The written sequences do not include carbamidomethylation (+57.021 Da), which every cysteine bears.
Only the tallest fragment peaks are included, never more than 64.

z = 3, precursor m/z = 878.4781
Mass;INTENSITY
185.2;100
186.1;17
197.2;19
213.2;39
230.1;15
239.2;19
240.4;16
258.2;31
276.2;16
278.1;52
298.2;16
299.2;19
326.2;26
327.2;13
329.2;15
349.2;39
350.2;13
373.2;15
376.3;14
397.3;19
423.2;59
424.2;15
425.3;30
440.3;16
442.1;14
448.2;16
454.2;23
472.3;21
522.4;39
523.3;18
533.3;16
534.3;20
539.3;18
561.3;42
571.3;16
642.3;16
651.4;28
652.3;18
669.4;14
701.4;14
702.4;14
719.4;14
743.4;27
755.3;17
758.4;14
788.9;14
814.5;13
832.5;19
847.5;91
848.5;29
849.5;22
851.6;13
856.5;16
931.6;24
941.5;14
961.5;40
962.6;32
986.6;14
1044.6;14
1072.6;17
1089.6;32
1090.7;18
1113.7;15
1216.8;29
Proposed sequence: IVYNALKEIGDVTQKNPVEVFEK, 99%
Mods: none
Elemental formula: C120H193N29O37
Calculated mass: 2632.4112 Da
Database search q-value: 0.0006
From protein: Small ribosomal subunit protein uS7c (rps7, P48267)
Location: 42-64
Precursor neutral mass: 2632.412 Da
Order taken from the database: I1-V2, N4-A5, L6-E8, G10-D11, V12-Q14, P17-V18, E22-K23
Annotated peaks:
185.2 → a2
847.5 → y7
423.2 → y3
561.3 → b5
961.5 → y8
522.4 → y4
213.2 → b2
1089.6 → y9
258.2 → y2-H2O
1216.8 → b11
848.5 → y7 iso1
651.4 → y5
326.2 → y5 2+
931.6 → b8
472.3 → b4-H2O
523.3 → y4 iso1
1090.7 → y9 iso1
1072.6 → y19 2+ or y9-NH3
276.2 → y2
424.2 → y3 iso1
1044.6 → b9
376.3 → b3

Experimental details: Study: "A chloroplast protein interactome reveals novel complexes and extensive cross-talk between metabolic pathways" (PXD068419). The origin of the sample is Chlamydomonas reinhardtii. Experimental condition: material: cells; genotype: expressing Venus-3xFLAG-tagged chloroplast protein; treatment: anti-FLAG affinity purification; medium: TP medium, air bubbling, 150 umol photons m-2 s-1 light; extract: FLAG pull-down eluate, in-gel tryptic digest. Protein digestion was performed with trypsin. These spectra were measured on Orbitrap Fusion Lumos. Fragment m/z values are accurate only to about 0.5.